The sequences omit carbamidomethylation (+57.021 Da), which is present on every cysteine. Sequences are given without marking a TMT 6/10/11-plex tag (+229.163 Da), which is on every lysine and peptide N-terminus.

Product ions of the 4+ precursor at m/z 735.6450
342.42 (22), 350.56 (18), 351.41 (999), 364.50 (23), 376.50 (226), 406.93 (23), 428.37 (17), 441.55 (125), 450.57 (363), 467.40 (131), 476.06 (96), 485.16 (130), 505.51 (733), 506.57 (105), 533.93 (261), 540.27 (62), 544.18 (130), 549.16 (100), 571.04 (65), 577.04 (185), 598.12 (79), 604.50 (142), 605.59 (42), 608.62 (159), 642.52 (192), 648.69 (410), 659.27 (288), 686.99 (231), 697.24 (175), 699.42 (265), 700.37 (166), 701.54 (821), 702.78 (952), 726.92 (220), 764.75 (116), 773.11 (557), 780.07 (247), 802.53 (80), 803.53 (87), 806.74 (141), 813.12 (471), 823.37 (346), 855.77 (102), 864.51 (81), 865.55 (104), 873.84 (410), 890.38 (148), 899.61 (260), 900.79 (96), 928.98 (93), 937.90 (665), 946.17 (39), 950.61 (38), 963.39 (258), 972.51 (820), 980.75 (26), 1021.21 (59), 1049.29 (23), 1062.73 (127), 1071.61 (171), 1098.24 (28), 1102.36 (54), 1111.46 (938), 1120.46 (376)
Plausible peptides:
- SSEPVKETVQTTQS[Phospho]PTPVEK 0.85
Modified residues: phosphorylation on S14
Elemental formula: C116[13C]12H215N27[15N]3O45P
Error: +0.0 ppm
Intensity explained: 54%
Backbone bonds with an ion: 11 of 19
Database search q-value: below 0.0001
From protein: SR-related and CTD-associated factor 8 (SCAF8, Q9UPN6)
Position in protein: 604-623
Organism: Homo sapiens
Identified fragments: y4^2+ (351.41), y1 or a2 (376.50), y6^2+ (450.57), y2 (505.51), y2 isotope (506.57), y7^2+ (533.93), b6^2+ (544.18), y8-H3PO4^2+ (549.16), y8^2+ (598.12), y3 (604.50), y3 isotope (605.59), b7^2+ (608.62), y9^2+ (648.69), b8^2+ (659.27), y4 (701.54), y5 (802.53), y17^3+ or y12-H2O^2+ (803.53), b11^2+ (823.37), b12^2+ (873.84), y6 (899.61), y6 isotope (900.79), b13^2+ (937.90), b14-H3PO4^2+ (972.51), b16^2+ (1120.46)

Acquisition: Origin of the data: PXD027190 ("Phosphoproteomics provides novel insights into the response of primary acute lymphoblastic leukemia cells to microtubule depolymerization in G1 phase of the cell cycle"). This sample is of Homo sapiens origin. Enzymatic digestion was performed using trypsin. MS instrument: Orbitrap Fusion Lumos. Fragment m/z values are accurate only to about 0.5.